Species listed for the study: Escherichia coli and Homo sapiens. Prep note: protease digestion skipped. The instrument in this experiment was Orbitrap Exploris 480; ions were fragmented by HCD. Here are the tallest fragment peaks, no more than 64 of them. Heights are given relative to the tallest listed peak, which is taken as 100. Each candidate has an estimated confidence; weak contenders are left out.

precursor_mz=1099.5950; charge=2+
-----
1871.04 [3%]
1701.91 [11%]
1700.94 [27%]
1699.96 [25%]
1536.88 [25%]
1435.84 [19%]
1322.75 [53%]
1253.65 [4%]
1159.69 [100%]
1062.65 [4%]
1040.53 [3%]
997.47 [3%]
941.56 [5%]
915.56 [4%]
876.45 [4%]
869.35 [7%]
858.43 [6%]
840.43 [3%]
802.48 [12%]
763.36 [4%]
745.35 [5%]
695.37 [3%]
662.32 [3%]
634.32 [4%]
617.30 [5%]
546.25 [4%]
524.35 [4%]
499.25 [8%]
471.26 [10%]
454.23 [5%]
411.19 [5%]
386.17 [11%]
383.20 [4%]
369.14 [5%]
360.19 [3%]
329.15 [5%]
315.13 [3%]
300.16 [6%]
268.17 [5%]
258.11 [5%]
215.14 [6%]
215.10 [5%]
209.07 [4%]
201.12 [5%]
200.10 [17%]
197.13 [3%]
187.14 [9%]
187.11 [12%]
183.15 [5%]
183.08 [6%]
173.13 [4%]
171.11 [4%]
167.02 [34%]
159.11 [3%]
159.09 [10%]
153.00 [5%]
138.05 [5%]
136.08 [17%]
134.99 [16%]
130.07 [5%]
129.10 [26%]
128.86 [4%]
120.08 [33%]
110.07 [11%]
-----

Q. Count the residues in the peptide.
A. Number of residues: 19.

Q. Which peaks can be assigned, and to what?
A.
y7 802.48
y8 915.56
y9 1062.65
y10 1159.69
y11 1322.75
y12 1435.84
y13 1536.88
y14 1699.96
b2 200.10
b3 329.15
b4 386.17
b5 499.25
b6 662.32
b7 763.36
b8 876.45
y2-H2O 201.12
b2-NH3 183.08
b4-NH3 369.14
b7-H2O 745.35
b8-H2O 858.43
a5 471.26
a6 634.32
internal-GI 171.11
internal-TL-CO 187.14
internal-TL-H2O 197.13
internal-TL 215.14
internal-QE 258.11
internal-EGI 300.16
internal-QEG 315.13
imm. F 120.08
imm. Y 136.08

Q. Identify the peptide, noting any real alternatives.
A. AQEGIYTLYPFINSRIITV (near certain)

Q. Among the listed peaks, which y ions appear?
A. y7, y8, y9, y10, y11, y12, y13 and y14.

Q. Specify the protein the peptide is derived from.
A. RNA cytosine C(5)-methyltransferase NSUN2 (NSUN2, Q08J23, Homo sapiens), residues 604 to 622.